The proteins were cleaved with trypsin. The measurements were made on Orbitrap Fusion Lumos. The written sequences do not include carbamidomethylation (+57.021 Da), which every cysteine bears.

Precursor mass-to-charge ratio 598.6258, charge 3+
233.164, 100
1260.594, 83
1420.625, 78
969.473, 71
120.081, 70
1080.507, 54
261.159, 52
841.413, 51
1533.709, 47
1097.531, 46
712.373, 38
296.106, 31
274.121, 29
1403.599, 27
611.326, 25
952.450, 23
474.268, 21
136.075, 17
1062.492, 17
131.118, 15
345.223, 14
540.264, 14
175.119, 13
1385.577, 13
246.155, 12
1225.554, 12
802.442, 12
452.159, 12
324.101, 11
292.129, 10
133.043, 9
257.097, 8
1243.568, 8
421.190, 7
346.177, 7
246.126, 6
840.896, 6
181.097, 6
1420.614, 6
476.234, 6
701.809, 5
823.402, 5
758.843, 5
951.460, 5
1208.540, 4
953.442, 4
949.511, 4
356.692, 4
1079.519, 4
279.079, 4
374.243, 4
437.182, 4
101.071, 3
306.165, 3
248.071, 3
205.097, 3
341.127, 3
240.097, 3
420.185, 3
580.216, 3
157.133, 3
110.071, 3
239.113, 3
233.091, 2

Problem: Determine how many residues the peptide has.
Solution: 14 amino acid residues.

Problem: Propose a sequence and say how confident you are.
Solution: LFLCYQQETHEVAR
Match probability: 99%

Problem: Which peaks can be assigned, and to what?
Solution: 101.071 -> Q immonium | 110.071 -> H immonium | 120.081 -> F immonium | 133.043 -> C(cam) immonium | 136.075 -> Y immonium | 175.119 -> y1 | 233.164 -> a2 | 239.113 -> int. TH | 246.126 -> int. LC-CO | 246.155 -> y2 | 261.159 -> b2 | 274.121 -> int. LC | 292.129 -> int. YQ | 296.106 -> int. CY-CO | 306.165 -> y5++ | 324.101 -> int. CY | 345.223 -> y3 | 356.692 -> y6++ | 374.243 -> b3 | 420.185 -> int. YQQ | 421.190 -> int. FLC | 437.182 -> int. LCY | 452.159 -> int. CYQ | 474.268 -> y4 | 476.234 -> y8-H2O++ | 540.264 -> y9-H2O++ | 580.216 -> int. CYQQ | 611.326 -> y5 | 701.809 -> y11-H2O++ | 712.373 -> y6 | 758.843 -> y12-NH3++ | 823.402 -> y7-H2O | 840.896 -> y13++ | 841.413 -> y7 | 951.460 -> y8-H2O | 952.450 -> y8-NH3 | 969.473 -> y8 | 1079.519 -> y9-H2O | 1080.507 -> y9-NH3 | 1097.531 -> y9 | 1243.568 -> y10-NH3 | 1260.594 -> y10 | 1403.599 -> y11-NH3 | 1420.625 -> y11 | 1533.709 -> y12

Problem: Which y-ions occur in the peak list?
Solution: y1, y2, y3, y4, y5, y6, y7, y8, y9, y10, y11, y12 and y13.